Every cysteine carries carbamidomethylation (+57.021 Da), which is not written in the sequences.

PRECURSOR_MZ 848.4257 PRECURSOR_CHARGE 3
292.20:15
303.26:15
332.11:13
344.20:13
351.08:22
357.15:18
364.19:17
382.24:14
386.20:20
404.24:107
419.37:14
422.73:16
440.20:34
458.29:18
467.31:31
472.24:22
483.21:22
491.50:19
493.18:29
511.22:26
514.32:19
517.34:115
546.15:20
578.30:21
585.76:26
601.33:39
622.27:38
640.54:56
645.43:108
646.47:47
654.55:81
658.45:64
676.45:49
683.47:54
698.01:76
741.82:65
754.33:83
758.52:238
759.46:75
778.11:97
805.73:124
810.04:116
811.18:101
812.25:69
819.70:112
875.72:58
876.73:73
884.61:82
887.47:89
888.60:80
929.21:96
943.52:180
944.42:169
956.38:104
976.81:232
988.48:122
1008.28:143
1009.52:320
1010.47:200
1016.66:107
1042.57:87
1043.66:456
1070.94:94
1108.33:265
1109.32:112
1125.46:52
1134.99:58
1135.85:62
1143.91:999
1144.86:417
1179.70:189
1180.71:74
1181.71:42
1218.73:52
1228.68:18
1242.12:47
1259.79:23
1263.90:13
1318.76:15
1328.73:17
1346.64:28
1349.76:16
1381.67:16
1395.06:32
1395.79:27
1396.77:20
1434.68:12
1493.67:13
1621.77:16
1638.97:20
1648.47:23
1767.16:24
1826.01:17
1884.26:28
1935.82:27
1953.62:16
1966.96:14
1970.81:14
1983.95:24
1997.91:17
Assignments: 303.26 is y3 +AGR, 404.24 is y4 +T, 517.34 is y5 +I, 645.43 is y6 +Q, 758.52 is y7 +L, 887.47 is y8 +E, 1016.66 is y9 +E, 1179.70 is y10 +Y, 654.55 is y11++ +K, 698.01 is y12++ +S, 943.52 is y16++, 1008.28 is y17++ +E, 1043.66 is y18++ +A, 1108.33 is y19++ +E, 1143.91 is y20++ +A, 458.29 is b4, 658.45 is b6 +AE, 1070.94 is b18++, 440.20 is b4-H2O, 1346.64 is b12-H2O, 884.61 is b15-H2O++, 646.47 is y6 isotope, 759.46 is y7 isotope, 1180.71 is y10 isotope
Possible peptides:
* SK[Acetyl]AEAESLYQSKYEELQITAGR, 65%
* [Acetyl]-SKAEAESLYQSKYEELQITAGR, 20%
Positional isomers that this scan does not fully resolve.
Organism: Homo sapiens | Observed mass: 2542.255 Da

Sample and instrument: Sample origin: Arabidopsis thaliana. Digestion of the proteins employed trypsin. Acquisition was done on LTQ Orbitrap Velos. MS2 resolution: low (0.5 m/z tolerance).